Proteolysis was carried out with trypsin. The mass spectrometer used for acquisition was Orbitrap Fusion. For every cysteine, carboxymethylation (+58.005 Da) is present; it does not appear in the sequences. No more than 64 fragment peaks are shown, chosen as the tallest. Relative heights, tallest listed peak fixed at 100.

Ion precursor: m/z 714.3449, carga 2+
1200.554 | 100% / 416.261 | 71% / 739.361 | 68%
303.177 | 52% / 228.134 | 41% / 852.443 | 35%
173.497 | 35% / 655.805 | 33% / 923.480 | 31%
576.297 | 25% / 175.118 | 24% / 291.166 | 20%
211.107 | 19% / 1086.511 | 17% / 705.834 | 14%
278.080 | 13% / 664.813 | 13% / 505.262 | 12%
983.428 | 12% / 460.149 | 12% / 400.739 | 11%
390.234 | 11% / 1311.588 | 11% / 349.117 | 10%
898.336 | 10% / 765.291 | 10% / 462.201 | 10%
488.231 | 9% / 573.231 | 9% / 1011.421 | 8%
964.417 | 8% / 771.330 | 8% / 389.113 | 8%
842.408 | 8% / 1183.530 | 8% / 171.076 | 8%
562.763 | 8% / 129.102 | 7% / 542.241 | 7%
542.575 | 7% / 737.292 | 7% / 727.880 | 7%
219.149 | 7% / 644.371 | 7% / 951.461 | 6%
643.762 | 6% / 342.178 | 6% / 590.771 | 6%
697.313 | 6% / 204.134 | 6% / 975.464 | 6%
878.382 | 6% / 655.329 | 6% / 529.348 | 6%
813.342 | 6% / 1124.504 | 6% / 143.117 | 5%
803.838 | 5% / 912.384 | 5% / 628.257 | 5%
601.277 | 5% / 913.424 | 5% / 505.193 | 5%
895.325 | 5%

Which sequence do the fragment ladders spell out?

The precursor at m/z 714.3449, charge 2+, has a neutral mass of 1426.675 Da.

y ions read from the C-terminal end; the starting point is water plus a proton (19.018):
y2 204.134: +185.116 = possibly G + K (order not shown)
y3 291.166: +87.032 = S
y4 390.234: +99.068 = V
y5 505.262: +115.028 = D
y6 576.297: +71.035 = A
y7 739.361: +163.064 = Y
y8 852.443: +113.082 = L/I
y9 923.480: +71.037 = A
y10 1086.511: +163.031 = M(+31.99)
y11 1200.554: +114.043 = N
Remaining mass between the last y ion and MH+: 227.13 = possibly A + R, or L/I + N, or Q + V (order not shown)

b series from the N-terminal end, starting value H+ (1.007):
b2 228.134: +227.127 = possibly A + R, or L/I + N, or Q + V (order not shown)
b3 342.178: +114.044 = N

Partial sequence: <gap 227.127>NM[+31.9898]ALYADVS<gap 185.116>. I and L are not distinguished.

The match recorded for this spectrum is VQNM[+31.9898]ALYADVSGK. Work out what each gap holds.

227.127 Da is VQ, whose residues add up to 227.127.
185.116 Da is GK, whose residues add up to 185.116.
The peptide's calculated mass is 1426.676 Da.

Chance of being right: 90%
What each peak is:
- y2, 204.134
- y3, 291.166
- y4, 390.234
- y5, 505.262
- y6, 576.297
- y7, 739.361
- y8, 852.443
- y9, 923.480
- y10, 1086.511
- y11, 1200.554
- y12++, 664.813
- b2, 228.134
- b3, 342.178
- y1-H2O, 129.102
- y5-NH3, 488.231
- y11-NH3, 1183.530
- y12-NH3, 1311.588
- y12-H2O++, 655.805
- b2-NH3, 211.107
- precursor-NH3++, 705.834
- int NM[+31.9898], 278.080
- int NM[+31.9898]A, 349.117
- int NM[+31.9898]AL, 462.201